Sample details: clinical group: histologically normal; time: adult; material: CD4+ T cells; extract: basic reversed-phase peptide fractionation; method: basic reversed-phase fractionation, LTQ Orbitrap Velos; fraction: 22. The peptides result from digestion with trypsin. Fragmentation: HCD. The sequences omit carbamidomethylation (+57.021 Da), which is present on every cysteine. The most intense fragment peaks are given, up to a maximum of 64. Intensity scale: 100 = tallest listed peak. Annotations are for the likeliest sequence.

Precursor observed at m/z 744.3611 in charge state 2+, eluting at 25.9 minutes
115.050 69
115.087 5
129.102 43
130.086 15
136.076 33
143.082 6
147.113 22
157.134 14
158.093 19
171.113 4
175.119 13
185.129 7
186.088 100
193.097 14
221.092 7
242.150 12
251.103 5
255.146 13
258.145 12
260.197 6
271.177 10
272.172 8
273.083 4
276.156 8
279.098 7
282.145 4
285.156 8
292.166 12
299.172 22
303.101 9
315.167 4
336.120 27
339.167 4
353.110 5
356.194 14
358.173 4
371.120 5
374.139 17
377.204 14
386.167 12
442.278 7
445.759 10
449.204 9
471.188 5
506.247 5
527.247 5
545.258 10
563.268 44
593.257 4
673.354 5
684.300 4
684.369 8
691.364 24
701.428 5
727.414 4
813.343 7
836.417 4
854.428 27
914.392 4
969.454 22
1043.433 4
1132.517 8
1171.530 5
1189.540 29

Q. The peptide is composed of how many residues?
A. Its length is 13 residues.

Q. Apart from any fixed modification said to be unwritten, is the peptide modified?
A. Yes, it carries carbamylation on the N-terminus.

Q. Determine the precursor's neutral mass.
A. The value is 1486.708 Da, the product of (m/z − 1.00728) and 2.

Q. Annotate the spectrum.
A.
| m/z | ion |
|---|---|
| 147.113 | y1 +K |
| 276.156 | y2 +E |
| 377.204 | y3 +T |
| 506.247 | y4 +E |
| 563.268 | y5 +G |
| 691.364 | y6 +K |
| 854.428 | y7 +Y |
| 969.454 | y8 +D |
| 1132.517 | y9 +Y |
| 1189.540 | y10 +G |
| 115.050 | b1 +(carb)-A |
| 186.088 | b2 +A |
| 299.172 | b3 +L |
| 356.194 | b4 +G |
| 129.102 | y1-18 |
| 130.086 | y1-17 |
| 258.145 | y2-18 |
| 545.258 | y5-18 |
| 673.354 | y6-18 |
| 836.417 | y7-18 |
| 1171.530 | y10-18 |
| 158.093 | a2 |
| 271.177 | a3 |
| 157.134 | internal AL-28 |
| 171.113 | internal LG |
| 185.129 | internal AL |
| 193.097 | internal GY-28 |
| 221.092 | internal GY |
| 242.150 | internal ALG |
| 251.103 | internal YD-28 |
| 279.098 | internal YD |
| 292.166 | internal YK |
| 315.167 | internal KGE |
| 336.120 | internal GYD |
| 449.204 | internal LGYD |
| 136.076 | immonium Y |

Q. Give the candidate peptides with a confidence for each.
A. (carb)-AALGYDYKGETEK [0.99]

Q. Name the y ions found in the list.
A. y1, y2, y3, y4, y5, y6, y7, y8, y9 and y10.

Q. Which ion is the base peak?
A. Peak at m/z 186.088, assigned b2: the first 2 residues (AA), charge 1+.

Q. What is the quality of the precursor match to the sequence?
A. Using the theoretical m/z of 744.3543, one obtains an error of +9.2 ppm.